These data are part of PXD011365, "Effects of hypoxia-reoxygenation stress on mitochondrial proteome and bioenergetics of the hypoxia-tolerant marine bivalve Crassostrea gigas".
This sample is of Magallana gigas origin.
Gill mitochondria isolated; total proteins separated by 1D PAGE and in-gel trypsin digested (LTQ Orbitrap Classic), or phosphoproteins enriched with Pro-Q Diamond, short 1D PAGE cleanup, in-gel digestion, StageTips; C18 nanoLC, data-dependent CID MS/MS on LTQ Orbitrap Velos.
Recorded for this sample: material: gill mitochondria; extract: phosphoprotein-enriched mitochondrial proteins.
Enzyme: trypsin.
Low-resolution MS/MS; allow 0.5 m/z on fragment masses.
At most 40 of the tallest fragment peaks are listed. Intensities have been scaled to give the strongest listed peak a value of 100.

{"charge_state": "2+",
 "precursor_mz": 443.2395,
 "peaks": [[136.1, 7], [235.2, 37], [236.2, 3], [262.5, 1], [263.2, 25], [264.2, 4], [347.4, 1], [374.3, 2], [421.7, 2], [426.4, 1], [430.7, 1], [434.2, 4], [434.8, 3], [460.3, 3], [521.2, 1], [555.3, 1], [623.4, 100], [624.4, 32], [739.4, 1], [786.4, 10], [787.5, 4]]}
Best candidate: VYYEIAK (high, 99%)
Mods: none | Calculated mass: 884.4644 Da | Error: +0.1 ppm | Bonds covered: 5 of 6 | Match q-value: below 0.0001 | Order not fixed by the main ion series: I5-A6
Identified fragments: 136.1 = Y immonium; 235.2 = a2+; 263.2 = b2+; 434.2 = p-H2O++; 460.3 = y4+; 555.3 = b4+; 623.4 = y5+; 624.4 = y5+ 13C; 739.4 = b6+; 786.4 = y6+; 787.5 = y6+ 13C